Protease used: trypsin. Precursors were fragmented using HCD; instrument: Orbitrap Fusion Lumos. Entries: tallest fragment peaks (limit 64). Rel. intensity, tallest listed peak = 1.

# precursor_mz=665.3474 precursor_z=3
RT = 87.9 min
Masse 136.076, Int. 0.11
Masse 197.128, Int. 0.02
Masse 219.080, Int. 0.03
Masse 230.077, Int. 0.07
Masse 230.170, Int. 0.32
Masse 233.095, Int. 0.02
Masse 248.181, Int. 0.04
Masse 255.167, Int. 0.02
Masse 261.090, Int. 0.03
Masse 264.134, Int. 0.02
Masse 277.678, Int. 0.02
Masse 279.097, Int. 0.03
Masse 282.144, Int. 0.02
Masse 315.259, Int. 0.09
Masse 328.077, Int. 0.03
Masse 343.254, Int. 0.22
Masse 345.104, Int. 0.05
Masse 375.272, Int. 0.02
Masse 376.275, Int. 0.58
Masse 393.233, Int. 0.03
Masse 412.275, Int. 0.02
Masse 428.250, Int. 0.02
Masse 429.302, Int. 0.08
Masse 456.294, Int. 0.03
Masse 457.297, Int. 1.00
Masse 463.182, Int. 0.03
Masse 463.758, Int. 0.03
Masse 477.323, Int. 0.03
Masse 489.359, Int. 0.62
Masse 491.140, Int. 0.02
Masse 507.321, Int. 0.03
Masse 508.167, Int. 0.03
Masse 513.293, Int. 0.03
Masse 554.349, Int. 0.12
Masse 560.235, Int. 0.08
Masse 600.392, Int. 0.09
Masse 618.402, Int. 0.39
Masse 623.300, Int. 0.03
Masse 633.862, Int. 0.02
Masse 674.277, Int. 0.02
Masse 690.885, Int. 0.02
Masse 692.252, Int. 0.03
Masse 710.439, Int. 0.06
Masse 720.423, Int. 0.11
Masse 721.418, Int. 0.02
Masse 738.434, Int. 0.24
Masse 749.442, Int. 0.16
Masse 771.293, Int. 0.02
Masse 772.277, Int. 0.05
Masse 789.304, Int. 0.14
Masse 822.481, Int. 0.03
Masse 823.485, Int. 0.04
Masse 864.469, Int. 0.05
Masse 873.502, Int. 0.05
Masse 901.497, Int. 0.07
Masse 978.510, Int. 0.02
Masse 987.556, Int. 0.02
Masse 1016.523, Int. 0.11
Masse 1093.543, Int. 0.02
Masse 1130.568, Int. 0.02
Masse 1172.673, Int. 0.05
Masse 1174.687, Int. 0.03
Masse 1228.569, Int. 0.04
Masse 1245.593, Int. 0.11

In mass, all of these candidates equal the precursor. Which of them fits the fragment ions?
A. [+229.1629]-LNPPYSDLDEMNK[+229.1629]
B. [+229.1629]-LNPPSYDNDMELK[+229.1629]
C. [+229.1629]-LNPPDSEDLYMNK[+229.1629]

[+229.1629]-LNPPSYDNDMELK[+229.1629], option B. The b and y ions that match come to 8 for A, 15 for B and 4 for C.

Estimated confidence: 0.99
What each peak is:
457.297,b2
489.359,y2
376.275,y1
618.402,y3
230.170,cleaved tag
738.434,b5
343.254,b1
749.442,y4
554.349,b3
1245.593,b9
1016.523,b7
136.076,immonium Y
720.423,b5-H2O
600.392,y3-H2O
315.259,a1
560.235,internal PPSYD
429.302,a2
901.497,b6
230.077,internal DN
710.439,a5
345.104,internal DND
873.502,a6
864.469,y5
1228.569,b9-NH3
692.252,internal PSYDND
261.090,internal ME
463.182,internal PSYD
279.097,internal YD
508.167,internal YDND
978.510,y6
674.277,internal PPSYDN
233.095,internal ME-CO
282.144,internal PPS
1093.543,y7
264.134,internal PPS-H2O
1130.568,b8